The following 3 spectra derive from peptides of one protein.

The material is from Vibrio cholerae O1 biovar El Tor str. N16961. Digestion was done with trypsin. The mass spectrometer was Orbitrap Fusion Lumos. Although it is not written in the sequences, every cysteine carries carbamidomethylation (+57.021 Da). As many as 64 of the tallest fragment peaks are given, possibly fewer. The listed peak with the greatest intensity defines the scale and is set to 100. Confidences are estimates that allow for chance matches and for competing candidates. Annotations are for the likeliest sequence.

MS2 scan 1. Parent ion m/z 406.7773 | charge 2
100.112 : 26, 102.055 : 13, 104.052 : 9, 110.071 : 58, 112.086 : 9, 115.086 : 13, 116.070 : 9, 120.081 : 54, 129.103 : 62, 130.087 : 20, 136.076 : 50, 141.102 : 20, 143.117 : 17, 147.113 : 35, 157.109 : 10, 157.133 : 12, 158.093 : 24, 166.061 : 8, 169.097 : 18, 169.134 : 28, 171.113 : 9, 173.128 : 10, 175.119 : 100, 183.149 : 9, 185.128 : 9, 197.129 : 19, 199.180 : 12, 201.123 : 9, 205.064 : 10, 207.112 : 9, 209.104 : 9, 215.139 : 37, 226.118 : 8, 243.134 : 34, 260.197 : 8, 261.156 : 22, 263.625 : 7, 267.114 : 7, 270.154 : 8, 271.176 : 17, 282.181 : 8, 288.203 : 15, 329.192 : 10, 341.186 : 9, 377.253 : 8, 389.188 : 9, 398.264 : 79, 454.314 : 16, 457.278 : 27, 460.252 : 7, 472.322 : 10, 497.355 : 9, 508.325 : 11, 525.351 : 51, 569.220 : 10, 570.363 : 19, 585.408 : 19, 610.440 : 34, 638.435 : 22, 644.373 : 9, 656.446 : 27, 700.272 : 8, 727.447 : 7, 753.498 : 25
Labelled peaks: 112.09 [imm. R-17] | 157.11 [y1-18] | 158.09 [y1-17] | 175.12 [y1] | 271.18 [y2-17] | 288.20 [y2] | 398.26 [precursor-17(2+)] | 454.31 [b4] | 472.32 [y4] | 497.36 [a5] | 508.33 [b5-17] | 525.35 [b5] | 585.41 [y5] | 610.44 [a6] | 638.44 [b6] | 656.45 [y6]
Best candidate: RALLALR
How sure: firm, 99%

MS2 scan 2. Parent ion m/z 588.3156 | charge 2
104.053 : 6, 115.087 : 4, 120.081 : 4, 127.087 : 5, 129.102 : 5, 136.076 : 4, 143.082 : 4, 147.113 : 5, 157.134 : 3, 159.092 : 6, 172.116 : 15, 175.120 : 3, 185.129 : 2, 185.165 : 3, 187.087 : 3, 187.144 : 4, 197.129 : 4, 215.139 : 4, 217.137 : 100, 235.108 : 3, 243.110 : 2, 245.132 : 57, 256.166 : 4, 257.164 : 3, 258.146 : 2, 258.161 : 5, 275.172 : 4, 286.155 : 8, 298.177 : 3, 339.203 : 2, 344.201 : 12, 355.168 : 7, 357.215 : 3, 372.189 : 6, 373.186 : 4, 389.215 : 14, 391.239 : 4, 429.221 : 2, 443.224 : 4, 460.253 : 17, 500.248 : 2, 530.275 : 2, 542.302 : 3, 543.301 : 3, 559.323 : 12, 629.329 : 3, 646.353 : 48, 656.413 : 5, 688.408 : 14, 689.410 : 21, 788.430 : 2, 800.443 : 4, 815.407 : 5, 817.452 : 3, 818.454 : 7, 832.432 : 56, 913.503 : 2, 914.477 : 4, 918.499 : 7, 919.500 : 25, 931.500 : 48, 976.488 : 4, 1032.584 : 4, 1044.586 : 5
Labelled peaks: 104.05 [imm. M] | 129.10 [y1-18] | 147.11 [y1] | 159.09 [imm. W] | 217.14 [a2] | 243.11 [int. NQ] | 245.13 [b2] | 258.15 [y2-17] | 258.16 [int. VW-28] | 275.17 [y2] | 286.16 [int. VW] | 344.20 [b3] | 372.19 [y3-17] | 373.19 [int. VWS] | 389.22 [y3] | 443.22 [y4-17] | 460.25 [y4] | 530.28 [b4] | 559.32 [y5] | 629.33 [y6-17] | 646.35 [y6] | 815.41 [y7-17] | 832.43 [y7] | 914.48 [y8-17] | 931.50 [y8] | 1044.59 [y9]
Best candidate: MIVWSVANQK
How sure: firm, 99%
Another precursor seems to contribute: AAITEPSIMLK (2+), giving 143.08 [b2] | 256.17 [b3] | 357.22 [b4] | 391.24 [y3] | 688.41 [y6] | 817.45 [y7] | 918.50 [y8]

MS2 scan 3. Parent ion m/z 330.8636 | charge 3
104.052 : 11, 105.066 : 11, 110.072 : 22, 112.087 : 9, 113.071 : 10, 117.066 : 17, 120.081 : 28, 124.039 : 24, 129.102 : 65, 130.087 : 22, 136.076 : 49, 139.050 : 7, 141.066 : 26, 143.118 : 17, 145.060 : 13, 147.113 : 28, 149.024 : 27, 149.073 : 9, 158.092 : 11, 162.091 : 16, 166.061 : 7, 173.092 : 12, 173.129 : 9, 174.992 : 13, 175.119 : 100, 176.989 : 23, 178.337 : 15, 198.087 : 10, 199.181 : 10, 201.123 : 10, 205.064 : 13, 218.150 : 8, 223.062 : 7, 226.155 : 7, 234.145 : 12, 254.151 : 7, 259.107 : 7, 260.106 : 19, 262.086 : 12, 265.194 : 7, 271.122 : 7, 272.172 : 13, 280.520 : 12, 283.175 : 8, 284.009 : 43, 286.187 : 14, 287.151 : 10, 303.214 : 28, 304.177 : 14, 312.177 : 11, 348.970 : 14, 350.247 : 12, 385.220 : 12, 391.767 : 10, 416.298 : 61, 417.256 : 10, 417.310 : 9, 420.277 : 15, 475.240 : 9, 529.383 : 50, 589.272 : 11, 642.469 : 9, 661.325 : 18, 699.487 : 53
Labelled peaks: 104.05 [imm. M] | 112.09 [imm. R-17] | 117.07 [a2] | 145.06 [b2] | 158.09 [y1-17] | 175.12 [y1] | 262.09 [int. GM[+15.9949]G] | 265.19 [y4(2+)] | 286.19 [y2-17] | 303.21 [y2] | 350.25 [y6(2+)] | 416.30 [y3] | 529.38 [y4] | 642.47 [y5] | 699.49 [y6]
Best candidate: SGM[+15.9949]GLILKR
How sure: firm, 99%

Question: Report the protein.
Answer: ParA family protein (VC_2061, Q9KQD9).

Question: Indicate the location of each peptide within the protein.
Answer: MIVWSVANQK (1-10), SGMGLILKR (105-113), RALLALR (113-119).

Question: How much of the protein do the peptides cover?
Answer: 10% coverage, from 25 of 258 residues.